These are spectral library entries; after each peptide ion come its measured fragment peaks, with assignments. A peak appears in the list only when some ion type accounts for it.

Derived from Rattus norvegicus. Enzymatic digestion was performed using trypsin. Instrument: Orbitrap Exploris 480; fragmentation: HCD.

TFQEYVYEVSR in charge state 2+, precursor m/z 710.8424
221.129|999 "a2"
120.081|803 "immonium F"
1044.500|790 "y8"
915.458|744 "y7"
653.326|698 "y5"
1172.558|619 "y9"
752.395|470 "y6"
136.076|442 "immonium Y"
577.777|339 "y9-H2O²⁺"
249.124|277 "b2"
175.119|246 "y1"
1155.534|195 "y9-NH3"
490.263|183 "y4"
258.108|177 "int QE"
377.183|137 "b3"
262.150|119 "y2"
506.225|115 "b4"
361.220|110 "y3"
Confidence in the match: very strong

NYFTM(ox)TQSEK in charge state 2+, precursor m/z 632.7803
250.119|999 "a2"
987.445|548 "y8"
840.375|421 "y7"
923.446|347 "y8-CH4SO"
136.076|321 "immonium Y"
278.113|236 "b2"
776.377|224 "y7-CH4SO"
120.081|200 "immonium F"
425.181|155 "b3"
592.294|143 "y5"
739.329|136 "y6"
363.187|93 "y3"
147.113|79 "y1"
969.433|71 "y8-H2O"
129.102|62 "y1-H2O"
283.144|60 "int YF-CO"
675.331|58 "y6-CH4SO"
485.221|46 "y8-H2O²⁺"
566.752|46 "y9-H2O²⁺"
491.249|37 "y4"
260.103|36 "b2-H2O"
494.228|36 "y8²⁺"
822.367|33 "y7-H2O"
130.086|31 "y1-NH3"
249.091|29 "int TM(ox)"
221.129|27 "int FT-CO"
276.156|27 "y2"
311.138|26 "int YF"
261.087|26 "b2-NH3"
249.124|26 "int FT"
823.351|26 "y7-NH3"
420.693|23 "y7²⁺"
574.283|22 "y5-H2O"
474.219|21 "y4-NH3"
407.170|21 "b3-H2O"
408.156|20 "b3-NH3"
411.687|18 "y7-H2O²⁺"
258.145|16 "y2-H2O"
575.754|16 "y9²⁺"
623.772|14 "precursor-H2O²⁺"
Confidence in the match: very strong